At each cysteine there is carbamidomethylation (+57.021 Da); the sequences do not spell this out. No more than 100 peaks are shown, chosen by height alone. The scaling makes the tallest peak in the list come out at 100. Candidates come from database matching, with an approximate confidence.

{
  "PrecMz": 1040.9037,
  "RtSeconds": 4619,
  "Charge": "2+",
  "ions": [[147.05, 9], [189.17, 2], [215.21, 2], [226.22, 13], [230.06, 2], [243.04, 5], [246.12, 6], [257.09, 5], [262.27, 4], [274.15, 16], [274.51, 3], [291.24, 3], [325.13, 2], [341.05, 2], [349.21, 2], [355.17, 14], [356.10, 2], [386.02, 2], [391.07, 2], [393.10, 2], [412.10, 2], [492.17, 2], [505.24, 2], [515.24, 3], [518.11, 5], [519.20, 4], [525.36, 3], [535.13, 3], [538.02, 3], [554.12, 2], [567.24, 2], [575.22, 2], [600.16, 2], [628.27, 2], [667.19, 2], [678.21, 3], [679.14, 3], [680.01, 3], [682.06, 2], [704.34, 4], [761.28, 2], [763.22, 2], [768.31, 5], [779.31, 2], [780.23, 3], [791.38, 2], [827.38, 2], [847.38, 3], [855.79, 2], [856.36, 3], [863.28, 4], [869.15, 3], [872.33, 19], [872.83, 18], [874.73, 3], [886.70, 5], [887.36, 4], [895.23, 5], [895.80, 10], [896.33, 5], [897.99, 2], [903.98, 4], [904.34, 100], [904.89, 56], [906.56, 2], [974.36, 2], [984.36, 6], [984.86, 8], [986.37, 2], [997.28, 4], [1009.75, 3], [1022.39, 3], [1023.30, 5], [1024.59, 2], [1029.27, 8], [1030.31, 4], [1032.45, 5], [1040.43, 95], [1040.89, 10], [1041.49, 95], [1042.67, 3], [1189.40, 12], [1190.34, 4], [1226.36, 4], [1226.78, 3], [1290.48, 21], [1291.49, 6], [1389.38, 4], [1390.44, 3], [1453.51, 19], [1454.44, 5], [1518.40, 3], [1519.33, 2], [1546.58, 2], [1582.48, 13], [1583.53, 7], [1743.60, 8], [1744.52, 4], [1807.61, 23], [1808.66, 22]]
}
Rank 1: ICPQEYTCCTTEM[+15.9949]EDK - 99%
Modified residues: oxidation on M13
Chemical formula: C82H129N21O34S4
Precursor mass error: +1.7 ppm
Intensity explained: 38%
Backbone bonds with an ion: 12 of 15
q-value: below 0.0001
Protein match: Glypican-6 (Gpc6, Q9R087)
Protein's organism: Mus musculus
Neutral mass: 2079.793 Da
Order not fixed by the main ion series: C9-T10, E12-M13, E14-D15
Identified fragments: [(147.05, "y1"), (391.07, "y3"), (667.19, "y5"), (768.31, "y6"), (1029.27, "y8"), (515.24, "y8++"), (1189.40, "y9"), (1290.48, "y10"), (1453.51, "y11"), (1582.48, "y12"), (855.79, "y13++"), (1807.61, "y14"), (904.34, "y14++"), (984.86, "y15++"), (274.15, "b2"), (628.27, "b5"), (791.38, "b6"), (246.12, "a2"), (600.16, "a5"), (763.22, "a6"), (895.80, "y14-H2O++ or y14-NH3++"), (1030.31, "y8 iso1"), (1190.34, "y9 iso1"), (1291.49, "y10 iso1"), (1454.44, "y11 iso1"), (1583.53, "y12 iso1"), (1808.66, "y14 iso1")]

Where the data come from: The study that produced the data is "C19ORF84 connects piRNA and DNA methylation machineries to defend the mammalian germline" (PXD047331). Species: Mus musculus. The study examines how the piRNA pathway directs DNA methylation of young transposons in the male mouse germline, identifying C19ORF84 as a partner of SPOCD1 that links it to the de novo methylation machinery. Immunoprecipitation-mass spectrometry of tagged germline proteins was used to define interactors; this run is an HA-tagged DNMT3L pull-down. enzyme=trypsin. Tandem mass spectra were obtained on Orbitrap Fusion Lumos by means of HCD fragmentation. The fragment scans are low resolution (about ±0.5 m/z).